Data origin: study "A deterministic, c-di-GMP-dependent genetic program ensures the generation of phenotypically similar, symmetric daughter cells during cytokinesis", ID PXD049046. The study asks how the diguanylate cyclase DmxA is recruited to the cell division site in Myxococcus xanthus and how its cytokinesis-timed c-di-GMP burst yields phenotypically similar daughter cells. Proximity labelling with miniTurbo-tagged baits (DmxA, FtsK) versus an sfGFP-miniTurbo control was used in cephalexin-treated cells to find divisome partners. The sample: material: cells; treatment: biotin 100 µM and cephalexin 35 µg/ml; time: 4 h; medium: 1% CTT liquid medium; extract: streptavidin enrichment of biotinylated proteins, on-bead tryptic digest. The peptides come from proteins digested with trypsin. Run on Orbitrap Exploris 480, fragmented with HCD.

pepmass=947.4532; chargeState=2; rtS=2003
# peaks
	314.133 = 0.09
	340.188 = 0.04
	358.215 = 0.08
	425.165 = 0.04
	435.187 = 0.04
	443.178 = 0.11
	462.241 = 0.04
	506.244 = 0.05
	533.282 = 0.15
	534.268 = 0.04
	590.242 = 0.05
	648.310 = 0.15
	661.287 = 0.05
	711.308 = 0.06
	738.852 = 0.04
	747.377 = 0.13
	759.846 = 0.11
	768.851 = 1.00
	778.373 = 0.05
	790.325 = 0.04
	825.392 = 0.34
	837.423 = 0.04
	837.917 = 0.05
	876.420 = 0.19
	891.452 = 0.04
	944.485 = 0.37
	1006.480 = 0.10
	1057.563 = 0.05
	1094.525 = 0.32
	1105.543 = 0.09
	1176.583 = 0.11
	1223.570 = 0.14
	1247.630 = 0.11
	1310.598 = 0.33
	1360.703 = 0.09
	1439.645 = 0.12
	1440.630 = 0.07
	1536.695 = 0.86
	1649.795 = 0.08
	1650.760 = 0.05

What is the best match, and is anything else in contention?
LMLPESEFAEVDATWR (prob. 0.99)

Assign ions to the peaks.
- y3, 462.241
- y4, 533.282
- y5, 648.310
- y6, 747.377
- y7, 876.420
- y9, 1094.525
- y10, 1223.570
- y11, 1310.598
- y12, 1439.645
- y13, 1536.695
- y13^2, 768.851
- y14^2, 825.392
- b3, 358.215
- y13-H2O^2, 759.846
- int(PES), 314.133
- int(LPE), 340.188
- int(SEFA), 435.187
- int(PESE), 443.178
- int(PESEF), 590.242

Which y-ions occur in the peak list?
y3, y4, y5, y6, y7, y9, y10, y11, y12, y13 and y14.

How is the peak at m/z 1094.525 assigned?
The signal at m/z 1094.525 is annotated y9: the last 9 residues (FAEVDATWR), charge 1+.

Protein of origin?
Tryptophan--tRNA ligase (agmD, Q84FE2), residues 265 to 280 (shared; other genes: 1).

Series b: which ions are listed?
b3.